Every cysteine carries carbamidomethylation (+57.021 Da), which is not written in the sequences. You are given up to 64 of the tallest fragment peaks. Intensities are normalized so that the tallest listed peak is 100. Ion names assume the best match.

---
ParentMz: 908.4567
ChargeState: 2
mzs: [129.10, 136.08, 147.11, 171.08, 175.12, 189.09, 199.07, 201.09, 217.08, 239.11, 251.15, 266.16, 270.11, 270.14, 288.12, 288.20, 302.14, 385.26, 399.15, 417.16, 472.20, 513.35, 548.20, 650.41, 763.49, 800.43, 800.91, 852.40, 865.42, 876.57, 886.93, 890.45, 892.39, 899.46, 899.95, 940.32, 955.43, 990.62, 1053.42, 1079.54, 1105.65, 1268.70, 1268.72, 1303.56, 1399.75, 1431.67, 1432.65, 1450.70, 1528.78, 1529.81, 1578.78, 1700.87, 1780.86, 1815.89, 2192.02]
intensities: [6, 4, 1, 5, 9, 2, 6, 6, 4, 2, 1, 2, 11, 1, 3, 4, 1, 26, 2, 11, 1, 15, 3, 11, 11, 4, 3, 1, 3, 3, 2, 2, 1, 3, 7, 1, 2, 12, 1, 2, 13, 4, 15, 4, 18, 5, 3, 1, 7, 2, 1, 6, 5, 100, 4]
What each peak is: y1 +R = 175.12; y2 +L = 288.20; y3 +P = 385.26; y4 +K = 513.35; y5 +H = 650.41; y6 +L = 763.49; y7 +I = 876.57; y8 +N = 990.62; y9 +D = 1105.65; y10 +Y = 1268.72; y11 +M = 1399.75; y12 +E = 1528.78; y13 2+ +A = 800.43; y14 +T = 1700.87; b2 +DT = 217.08; b3 +A = 288.12; b4 +E = 417.16; b5 +M = 548.20; b9 = 1053.42; b11 +LH = 1303.56; b12 +K = 1431.67; b2-H2O = 199.07; b3-H2O = 270.11; b4-H2O = 399.15; a2 = 189.09; precursor-H2O 2+ = 899.46; precursor-NH3 2+ = 899.95; precursor = 1815.89; AE internal = 201.09; LH internal = 251.15; HK internal = 266.16; TAE internal = 302.14; Imm-Y = 136.08
Potential peptides:
#1 DTAEMYDNILHKPLR (0.99)
Modifications: none
Chemical formula: C79H126N22O25S
Calculated mass: 1814.8985 Da
Precursor error: +0.2 ppm
Explained intensity: 86%
Backbone bonds with an ion: 14 of 14
Protein match: Uncharacterized protein (NEMVEDRAFT_v1g115630, A7SEW2)
Protein's organism: Nematostella vectensis

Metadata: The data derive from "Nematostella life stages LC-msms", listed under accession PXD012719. Taxonomy: Nematostella vectensis. Proteins were subjected to digestion with trypsin. Instrument used: Q Exactive. Fragment m/z values are singly charged equivalents where a charge could be assigned, and as recorded otherwise.